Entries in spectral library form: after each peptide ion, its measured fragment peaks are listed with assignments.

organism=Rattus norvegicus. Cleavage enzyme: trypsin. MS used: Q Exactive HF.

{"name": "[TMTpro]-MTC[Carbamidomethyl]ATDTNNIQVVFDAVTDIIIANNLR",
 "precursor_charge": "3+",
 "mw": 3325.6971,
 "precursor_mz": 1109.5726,
 "msms": [[120.081, 3, "immonium F"], [175.119, 8, "y(1)+"], [183.112, 3], [200.139, 9, "int NI-CO"], [228.134, 8, "int NI"], [229.093, 5, "int NN"], [242.150, 4, "int IQ"], [288.203, 3, "y(2)+"], [313.114, 3], [327.203, 4, "int QVV"], [330.141, 3, "int TNN"], [334.140, 5, "int FDA"], [342.177, 3, "int NNI"], [362.171, 5, "int VFD"], [402.246, 5, "y(3)+"], [428.141, 3], [433.208, 3, "int VFDA"], [436.254, 9, "b(1)+"], [499.264, 3, "y(4)-NH3+"], [516.288, 16, "y(4)+"], [537.302, 8, "b(2)+"], [587.326, 32, "y(5)+"], [677.360, 5], [697.333, 15, "b(3)+"], [700.410, 32, "y(6)+"], [768.369, 29, "b(4)+"], [813.494, 26, "y(7)+"], [851.406, 7, "b(5)-H2O+"], [869.416, 5, "b(5)+"], [870.419, 13], [926.578, 24, "y(8)+"], [966.434, 6, "b(6)-H2O+"], [984.444, 30, "b(6)+"], [1041.604, 19, "y(9)+"], [1067.481, 10, "b(7)-H2O+"], [1085.491, 28, "b(7)+"], [1142.652, 39, "y(10)+"], [1181.523, 9, "b(8)-H2O+"], [1198.549, 7], [1199.534, 11, "b(8)+"], [1241.721, 16, "y(11)+"], [1250.543, 5], [1268.558, 9], [1278.540, 8], [1294.565, 4], [1296.555, 35, "b(9)-NH3+"], [1312.759, 16, "y(12)+"], [1313.577, 93, "b(9)+"], [1364.619, 6], [1381.642, 9], [1409.641, 22, "b(10)-NH3+"], [1426.661, 100, "b(10)+"], [1427.787, 13, "y(13)+"], [1520.676, 7], [1538.702, 16], [1554.719, 12, "b(11)+"], [1574.853, 21, "y(14)+"], [1608.769, 3], [1619.744, 3], [1636.765, 15, "b(12)-NH3+"], [1653.788, 38, "b(12)+"], [1673.922, 13, "y(15)+"], [1736.827, 17], [1772.990, 4, "y(16)+"]]}
Confidence: high, 99%

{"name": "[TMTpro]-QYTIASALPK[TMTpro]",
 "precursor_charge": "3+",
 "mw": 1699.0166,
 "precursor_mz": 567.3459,
 "msms": [[110.071, 6], [120.081, 6], [136.076, 6, "immonium Y"], [141.066, 2, "int AS-H2O"], [157.133, 1], [159.076, 2, "int AS"], [175.119, 1], [187.144, 1], [212.103, 3], [227.139, 3], [230.170, 4], [233.180, 2], [254.150, 6], [255.134, 4], [305.214, 6, "tag ion"], [323.225, 5], [326.171, 4], [357.198, 1], [388.289, 4], [397.208, 2], [404.750, 3], [418.298, 2], [420.241, 1], [433.273, 11, "b(1)+"], [440.283, 2], [451.320, 26, "y(1)+"], [475.767, 2], [486.289, 2], [508.341, 1], [519.346, 1], [547.370, 4], [548.373, 100, "y(2)+"], [564.403, 2], [576.331, 2], [596.337, 15, "b(2)+"], [599.372, 3], [623.368, 5], [651.378, 3], [653.357, 3], [661.457, 5, "y(3)+"], [669.389, 4, "a(3)+"], [679.374, 47, "b(3)-H2O+"], [696.382, 2], [697.384, 67, "b(3)+"], [712.456, 1], [713.391, 1], [730.416, 2], [736.454, 2], [744.493, 1], [764.462, 3], [782.474, 3, "a(4)+"], [792.457, 19, "b(4)-H2O+"], [808.494, 2], [810.468, 20, "b(4)+"], [819.526, 2, "y(5)+"], [841.449, 3], [874.482, 2], [881.504, 11, "b(5)+"], [932.515, 2], [950.527, 14, "b(6)-H2O+"], [968.537, 7, "b(6)+"], [1021.564, 7, "b(7)-H2O+"], [1039.574, 6, "b(7)+"], [1117.620, 1]]}
Confidence: high, 99%

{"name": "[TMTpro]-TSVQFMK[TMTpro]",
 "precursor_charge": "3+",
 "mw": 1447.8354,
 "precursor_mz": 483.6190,
 "msms": [[110.071, 26], [120.081, 86, "immonium F"], [136.076, 4], [203.118, 9], [227.102, 2], [230.096, 2], [230.129, 2], [230.170, 8], [231.113, 6], [232.177, 2], [233.180, 5], [237.653, 4], [248.139, 3], [251.121, 6], [258.091, 14], [280.165, 3], [305.214, 12, "tag ion"], [323.225, 6], [355.161, 2], [362.236, 3], [364.251, 2], [371.174, 8], [388.252, 3], [388.287, 5], [406.262, 17, "b(1)+"], [418.298, 7], [433.272, 4], [440.282, 3], [449.268, 3], [450.317, 3], [451.320, 100, "y(1)+"], [461.305, 2], [463.282, 2], [465.299, 7, "a(2)+"], [475.283, 37, "b(2)-H2O+"], [492.290, 2], [493.294, 95, "b(2)+"], [531.382, 6], [534.357, 3], [546.360, 10], [562.352, 3], [564.368, 28, "a(3)+"], [574.352, 17, "b(3)-H2O+"], [582.360, 60, "y(2)+"], [592.362, 72, "b(3)+"], [609.389, 9], [692.426, 9, "a(4)+"], [720.421, 68, "b(4)+"], [729.428, 38, "y(3)+"], [757.453, 2], [822.465, 4], [839.476, 5, "y(4)-H2O+"], [839.494, 3, "a(5)+"], [840.455, 6, "y(4)-NH3+"], [850.462, 2, "b(5)-NH3+"], [857.486, 2, "y(4)+"], [867.489, 7, "b(5)+"], [995.601, 3], [1022.632, 2], [1110.577, 4], [1132.659, 9], [1241.724, 2], [1266.700, 3], [1368.798, 2]]}
Confidence: high, 99%

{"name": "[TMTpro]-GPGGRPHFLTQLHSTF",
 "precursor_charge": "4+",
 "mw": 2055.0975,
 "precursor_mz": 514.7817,
 "msms": [[110.071, 73, "immonium H"], [120.081, 77, "immonium F"], [136.076, 15], [166.086, 8, "y(1)+"], [175.119, 6], [223.155, 3, "int LH-CO"], [225.098, 6, "int HS"], [230.114, 3, "int TQ"], [230.170, 4], [231.098, 3], [233.165, 4], [235.119, 4, "int PH"], [237.156, 5], [251.150, 5, "int LH"], [285.682, 3], [305.215, 10, "tag ion"], [323.225, 14], [348.256, 4], [362.236, 13, "b(1)+"], [376.252, 20], [388.289, 4], [418.299, 3], [440.283, 8], [451.320, 25], [473.304, 4], [477.268, 3], [480.256, 4, "int TQLH"], [481.775, 5], [491.225, 5, "y(4)+"], [564.404, 4], [581.361, 6], [591.343, 6], [669.426, 5], [693.374, 4], [710.404, 5], [713.356, 4], [729.432, 7, "b(5)+"], [744.426, 3], [752.463, 5], [803.407, 4], [826.486, 4, "b(6)+"], [833.413, 4, "y(7)+"], [867.498, 3], [868.500, 7], [871.510, 10], [935.549, 40, "a(7)+"], [961.509, 3], [963.544, 100, "b(7)+"], [1028.634, 24], [1082.615, 20, "a(8)+"], [1110.613, 31, "b(8)+"], [1195.702, 7, "a(9)+"], [1223.697, 10, "b(9)+"], [1306.735, 17, "b(10)-H2O+"], [1324.745, 14, "b(10)+"], [1341.773, 3], [1385.870, 4], [1423.804, 8], [1434.792, 9, "b(11)-H2O+"], [1452.803, 33, "b(11)+"], [1537.894, 3, "a(12)+"], [1541.856, 8], [1565.886, 10, "b(12)+"], [1674.952, 3]]}
Confidence: high, 99%

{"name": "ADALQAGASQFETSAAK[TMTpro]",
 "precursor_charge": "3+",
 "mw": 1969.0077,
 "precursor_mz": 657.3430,
 "msms": [[120.081, 39, "immonium F"], [141.066, 3], [143.082, 3, "int AA"], [157.134, 5, "int AL-CO"], [159.076, 10, "a(2)+"], [161.092, 3], [171.076, 7], [185.128, 4, "int AL"], [187.071, 16, "b(2)+"], [195.076, 3], [198.087, 5, "int SQ-H2O"], [200.103, 6, "int QA"], [212.103, 3], [213.087, 4], [216.098, 11, "int SQ"], [230.114, 4, "a(3)+"], [230.170, 7], [242.114, 5], [242.150, 5, "int LQ"], [249.123, 3, "int FE-CO"], [258.109, 50, "b(3)+"], [277.118, 10, "int FE"], [287.135, 3, "int ASQ"], [300.154, 4, "int DAL"], [305.215, 5, "tag ion"], [311.137, 6], [313.187, 5, "int ALQ"], [325.187, 6], [326.146, 4], [343.198, 10, "a(4)+"], [360.156, 5, "int FET-H2O"], [363.167, 3, "int SQF"], [369.141, 5], [371.193, 12, "b(4)+"], [378.167, 3, "int FET"], [380.157, 3], [386.166, 6], [388.288, 4], [397.184, 4], [398.167, 4], [415.194, 4], [440.178, 3], [451.320, 68, "y(1)+"], [497.198, 3], [499.252, 10, "b(5)+"], [522.357, 100, "y(2)+"], [543.252, 3], [570.288, 9, "b(6)+"], [593.394, 42, "y(3)+"], [627.310, 5, "b(7)+"], [662.417, 3, "y(4)-H2O+"], [673.293, 5], [680.427, 34, "y(4)+"], [698.348, 9, "b(8)+"], [767.369, 4, "b(9)-H2O+"], [781.474, 28, "y(5)+"], [785.380, 4, "b(9)+"], [892.506, 6, "y(6)-H2O+"], [895.425, 6, "b(10)-H2O+"], [910.517, 9, "y(6)+"], [913.437, 6, "b(10)+"], [1039.575, 4, "y(7)-H2O+"], [1057.586, 6, "y(7)+"], [1060.508, 4, "b(11)+"]]}
Confidence: high, 99%

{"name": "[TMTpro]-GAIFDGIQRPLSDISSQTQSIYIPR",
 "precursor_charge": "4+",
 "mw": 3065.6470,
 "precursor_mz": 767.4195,
 "msms": [[120.081, 9, "immonium F"], [136.076, 4, "immonium Y"], [175.119, 6, "y(1)+"], [212.103, 3, "int QT-H2O"], [216.098, 3, "int SQ"], [227.103, 10], [230.114, 3, "int QT"], [255.145, 6, "y(2)-NH3+"], [272.172, 19, "y(2)+"], [299.135, 3], [326.171, 6], [385.256, 6, "y(3)+"], [433.273, 5, "b(2)+"], [451.320, 4], [546.358, 10, "b(3)+"], [548.320, 20, "y(4)+"], [548.807, 18], [661.404, 11, "y(5)+"], [693.427, 3, "b(4)+"], [697.362, 3], [741.421, 6], [748.436, 31, "y(6)+"], [808.452, 13, "b(5)+"], [854.506, 9], [859.468, 4, "y(7)-NH3+"], [865.474, 8, "b(6)+"], [867.468, 6], [876.494, 17, "y(7)+"], [925.543, 11], [977.544, 21, "y(8)+"], [982.565, 12], [1051.586, 5], [1067.610, 5], [1087.580, 5, "y(9)-H2O+"], [1095.604, 19], [1105.603, 5, "y(9)+"], [1193.661, 4], [1262.719, 8, "b(9)+"], [1305.677, 9], [1322.704, 7], [1472.857, 5, "b(11)+"], [1481.838, 5], [1517.789, 5], [1533.864, 6], [1559.888, 5, "b(12)+"], [1656.901, 4, "b(13)-H2O+"], [1674.914, 100, "b(13)+"], [1787.999, 29, "b(14)+"], [1843.068, 3], [1847.038, 6, "a(15)+"], [1857.021, 12, "b(15)-H2O+"], [1875.031, 29, "b(15)+"], [1917.056, 3], [1934.070, 6, "a(16)+"], [1944.053, 14, "b(16)-H2O+"], [1962.063, 13, "b(16)+"], [2062.126, 5, "a(17)+"], [2072.108, 4, "b(17)-H2O+"], [2090.121, 15, "b(17)+"], [2146.154, 3], [2190.171, 3], [2370.231, 3], [2388.248, 6, "b(20)-H2O+"], [2406.260, 3, "b(20)+"]]}
Confidence: high, 99%